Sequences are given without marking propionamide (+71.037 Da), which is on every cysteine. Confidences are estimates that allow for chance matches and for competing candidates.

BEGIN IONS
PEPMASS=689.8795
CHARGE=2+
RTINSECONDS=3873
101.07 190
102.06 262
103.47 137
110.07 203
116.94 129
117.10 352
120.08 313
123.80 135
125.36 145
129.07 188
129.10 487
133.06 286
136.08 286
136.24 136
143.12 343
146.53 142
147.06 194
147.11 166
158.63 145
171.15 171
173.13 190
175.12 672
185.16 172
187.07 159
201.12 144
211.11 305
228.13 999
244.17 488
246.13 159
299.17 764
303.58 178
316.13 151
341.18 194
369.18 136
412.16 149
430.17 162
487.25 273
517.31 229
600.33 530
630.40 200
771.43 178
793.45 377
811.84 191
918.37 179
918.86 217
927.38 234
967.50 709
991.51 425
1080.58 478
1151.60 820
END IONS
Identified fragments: 101.07 = Imm-Q | 136.08 = Imm-Y | 175.12 = y1 | 211.11 = b2-NH3 | 228.13 = b2 | 299.17 = b3 | 517.31 = y4 | 630.40 = y5 | 793.45 = y6 | 967.50 = y7 | 1080.58 = y8
Call: VQALCYLQLTR
Confidence: 99%
Error: +0.4 ppm; Bond coverage: 7 of 10; Protein's organism: Bos taurus; Residues the ladder does not order: V1-Q2, Q8-T10

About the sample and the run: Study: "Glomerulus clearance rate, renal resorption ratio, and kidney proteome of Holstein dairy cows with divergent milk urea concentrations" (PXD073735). organism=Bos taurus. Sample conditions: strain: German Holstein; material: kidney cortex and medulla; medium: total mixed ration, 15% crude protein. Protease for the digest: trypsin. Data were collected on Q Exactive HF.